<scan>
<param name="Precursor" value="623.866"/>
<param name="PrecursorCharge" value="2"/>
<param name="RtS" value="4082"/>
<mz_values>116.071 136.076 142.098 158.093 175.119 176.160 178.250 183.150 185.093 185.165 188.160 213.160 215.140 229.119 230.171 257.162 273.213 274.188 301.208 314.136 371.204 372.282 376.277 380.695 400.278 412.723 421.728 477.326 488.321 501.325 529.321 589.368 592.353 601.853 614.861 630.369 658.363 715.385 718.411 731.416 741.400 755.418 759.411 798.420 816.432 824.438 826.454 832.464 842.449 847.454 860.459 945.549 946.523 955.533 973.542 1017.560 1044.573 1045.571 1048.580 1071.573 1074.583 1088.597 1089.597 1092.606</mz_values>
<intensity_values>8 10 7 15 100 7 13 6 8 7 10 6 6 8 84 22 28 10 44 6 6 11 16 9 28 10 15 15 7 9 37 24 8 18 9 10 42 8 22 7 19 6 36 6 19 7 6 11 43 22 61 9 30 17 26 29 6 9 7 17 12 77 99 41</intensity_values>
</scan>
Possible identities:
1) [TMT6plex]-AVEETTLVR [very strong]
Mods: a TMT 6/10/11-plex tag on the N-terminus | Chemical formula: C51[13C]4H96N13[15N]O18 | Calculated mass: 1245.7132 Da | Matched intensity: 61% | Bond coverage: 8 of 8 | Taxon: Desulfitobacterium hafniense
Marked peaks: 158.093 (y1-NH3+), 175.119 (y1+), 185.165 (internal LV-CO), 213.160 (internal LV), 215.140 (internal TL), 229.119 (internal VE), 230.171 (tag ion), 257.162 (y2-NH3+), 273.213 (a1+), 274.188 (y2+), 301.208 (b1+), 372.282 (a2+), 400.278 (b2+), 488.321 (y4+), 501.325 (a3+), 529.321 (b3+), 589.368 (y5+), 614.861 (precursor-H2O++), 630.369 (a4+), 658.363 (b4+), 718.411 (y6+), 731.416 (a5+), 741.400 (b5-H2O+), 759.411 (b5+), 832.464 (a6+), 842.449 (b6-H2O+), 847.454 (y7+), 860.459 (b6+), 945.549 (a7+), 946.523 (y8+), 955.533 (b7-H2O+), 973.542 (b7+)

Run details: Sample: Desulfitobacterium hafniense DCB-2. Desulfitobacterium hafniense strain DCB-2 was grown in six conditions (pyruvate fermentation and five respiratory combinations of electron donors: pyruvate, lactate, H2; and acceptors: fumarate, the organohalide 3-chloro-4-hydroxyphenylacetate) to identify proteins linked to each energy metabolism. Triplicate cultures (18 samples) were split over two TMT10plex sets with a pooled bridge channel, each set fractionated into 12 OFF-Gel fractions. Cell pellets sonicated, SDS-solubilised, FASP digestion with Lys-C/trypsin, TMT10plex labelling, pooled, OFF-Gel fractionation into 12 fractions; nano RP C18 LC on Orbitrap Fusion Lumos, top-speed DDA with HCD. The sample was digested using trypsin. The instrument was Orbitrap Fusion Lumos, and the fragmentation method was HCD.